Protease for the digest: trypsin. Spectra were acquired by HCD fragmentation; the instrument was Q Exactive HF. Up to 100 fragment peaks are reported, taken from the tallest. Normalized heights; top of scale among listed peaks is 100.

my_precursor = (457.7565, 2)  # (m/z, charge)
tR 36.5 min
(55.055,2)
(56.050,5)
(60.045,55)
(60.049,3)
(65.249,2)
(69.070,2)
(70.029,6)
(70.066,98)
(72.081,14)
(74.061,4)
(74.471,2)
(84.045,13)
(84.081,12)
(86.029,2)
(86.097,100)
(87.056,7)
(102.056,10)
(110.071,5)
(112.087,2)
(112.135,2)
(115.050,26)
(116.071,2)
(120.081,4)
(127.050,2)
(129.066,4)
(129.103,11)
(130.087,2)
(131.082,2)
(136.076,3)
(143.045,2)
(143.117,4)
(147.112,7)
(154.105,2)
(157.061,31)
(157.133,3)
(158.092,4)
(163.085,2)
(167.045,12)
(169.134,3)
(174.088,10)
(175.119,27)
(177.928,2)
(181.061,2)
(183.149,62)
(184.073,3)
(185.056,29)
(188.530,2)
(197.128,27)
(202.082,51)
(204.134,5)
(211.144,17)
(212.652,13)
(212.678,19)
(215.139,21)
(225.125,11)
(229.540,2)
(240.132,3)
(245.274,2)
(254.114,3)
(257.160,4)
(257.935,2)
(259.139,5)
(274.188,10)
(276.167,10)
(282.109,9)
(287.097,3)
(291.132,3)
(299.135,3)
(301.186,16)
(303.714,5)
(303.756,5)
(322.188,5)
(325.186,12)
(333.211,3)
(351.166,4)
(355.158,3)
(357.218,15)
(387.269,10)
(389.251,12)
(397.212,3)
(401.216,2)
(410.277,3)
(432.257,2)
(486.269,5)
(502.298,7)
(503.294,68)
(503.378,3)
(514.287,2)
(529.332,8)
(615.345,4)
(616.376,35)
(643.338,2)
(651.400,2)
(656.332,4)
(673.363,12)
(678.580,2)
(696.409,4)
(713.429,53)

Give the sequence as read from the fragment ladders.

Since the precursor at m/z 457.7565 has charge 2+, its neutral mass is 913.498 Da.

From the C-terminus, the y series, with water plus one proton (19.018) as its origin:
y1 175.119: +156.101 = R
y2 276.167: +101.048 = T
y3 389.251: +113.084 = L/I
y4 503.294: +114.043 = N
y5 616.376: +113.082 = L/I
y6 713.429: +97.053 = P
Difference between MH+ and the last y ion: 201.08 = a gap consistent with N + S

Here is the b series, read from the N-terminus and starting from a proton (1.007):
b2 202.082: +201.075 = a gap consistent with N + S
b3 299.135: +97.053 = P

Together the steps give <201.075>PLNLTR, with each open stretch written as its mass. I and L are not distinguished.

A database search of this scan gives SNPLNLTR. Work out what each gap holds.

The gap of 201.075 is SN, calculated 201.075.
Its calculated mass is 913.498 Da, and the precursor gives 913.498.

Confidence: almost certain, 99%
Ion assignments: 175.12 y1; 276.17 y2; 389.25 y3; 503.29 y4; 616.38 y5; 713.43 y6; 357.22 y6++; 202.08 b2; 299.14 b3; 158.09 y1-NH3; 259.14 y2-NH3; 486.27 y4-NH3; 696.41 y6-NH3; 184.07 b2-H2O; 185.06 b2-NH3; 282.11 b3-NH3; 60.05 a1; 174.09 a2; 183.15 PL-CO internal; 197.13 LT-H2O internal; 211.14 PL internal; 215.14 LT internal; 325.19 NPL internal; 70.07 Imm-P; 74.06 Imm-T; 86.10 Imm-L/I; 87.06 Imm-N; 112.09 Imm-R-NH3